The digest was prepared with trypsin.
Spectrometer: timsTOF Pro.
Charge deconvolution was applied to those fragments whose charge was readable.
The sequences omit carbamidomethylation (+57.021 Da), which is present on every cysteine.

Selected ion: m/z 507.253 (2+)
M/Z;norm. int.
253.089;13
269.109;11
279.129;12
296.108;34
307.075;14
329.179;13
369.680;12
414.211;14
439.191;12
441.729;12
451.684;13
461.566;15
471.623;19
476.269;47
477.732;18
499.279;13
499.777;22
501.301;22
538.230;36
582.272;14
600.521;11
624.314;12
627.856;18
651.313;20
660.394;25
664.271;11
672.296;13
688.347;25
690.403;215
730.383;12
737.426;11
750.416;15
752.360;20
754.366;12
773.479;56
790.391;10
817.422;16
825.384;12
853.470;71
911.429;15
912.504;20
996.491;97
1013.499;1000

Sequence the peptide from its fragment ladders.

The precursor has m/z 507.253 and charge 2+, which gives a neutral mass of 1012.491 Da.

y ladder, read from the C-terminal end, beginning with water plus a proton (19.018):
y? 476.269: +457.251 = a gap (residues unknown)
y? 690.403: +214.134 = a gap consistent with L/I + T
y? 853.470: +163.067 = Y
What is left from the last y ion to MH+: 160.03 = C(+57.02)

For the b series, read from the N-terminus and start from a proton (1.007):
b? 538.230: +537.223 = a gap (residues unknown)
b? 651.313: +113.083 = L/I
b? 752.360: +101.047 = T
Delta mass, final b ion to full peptide (MH+ minus water): 243.13 = a gap consistent with D + K, or R + S

That gives CY[gap 214.134]LT[gap 243.13]; these steps do not settle the rest. Leu and Ile weigh the same, so both are written L.

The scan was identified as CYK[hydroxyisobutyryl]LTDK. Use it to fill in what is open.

214.134: K[hydroxyisobutyryl], 214.132 by calculation
243.13: DK, 243.122 by calculation
Peptide mass: 1012.490 Da (calculated).

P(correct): 0.90
Peaks accounted for:
* 296.108 = a2
* 476.269 = y4
* 538.230 = b3
* 651.313 = b4
* 690.403 = y5
* 752.360 = b5
* 853.470 = y6
* 1013.499 = p